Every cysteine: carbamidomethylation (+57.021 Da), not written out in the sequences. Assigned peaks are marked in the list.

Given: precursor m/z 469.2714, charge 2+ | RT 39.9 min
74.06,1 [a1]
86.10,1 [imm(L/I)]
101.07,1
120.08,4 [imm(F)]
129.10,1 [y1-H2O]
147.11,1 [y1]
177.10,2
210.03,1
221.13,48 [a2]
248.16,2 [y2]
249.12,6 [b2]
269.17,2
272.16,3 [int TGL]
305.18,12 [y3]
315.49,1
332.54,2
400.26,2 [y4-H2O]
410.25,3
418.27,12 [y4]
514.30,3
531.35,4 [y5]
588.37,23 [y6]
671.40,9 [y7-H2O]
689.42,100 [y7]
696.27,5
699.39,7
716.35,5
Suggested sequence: TFTGLLGTK - very high, 99%
Monoisotopic mass: 936.5280 Da
Intensity explained: 88%
Protein: Large ribosomal subunit protein uL3 (rplC, A0AAI8ZK23)
Species: Clavibacter nebraskensis
Precursor neutral mass: 936.528 Da
Order not fixed by the main ion series: T1-F2

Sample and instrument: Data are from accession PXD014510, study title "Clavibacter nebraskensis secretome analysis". The biological material was derived from Clavibacter nebraskensis NCPPB 2581. Cells removed by centrifugation and filtration; filtrate concentrated (10 kDa), TCA-acetone precipitation, reduction, alkylation, dialysis, trypsin digestion, C18 desalting; nanoLC (C18, 120 min gradient) Q Exactive. Sample conditions: material: bacterial secretome; strain: DOAB232 (weakly aggressive); medium: tomato xylem sap (non-host). The protein sample was treated with trypsin for digestion. The measurements were made on Q Exactive.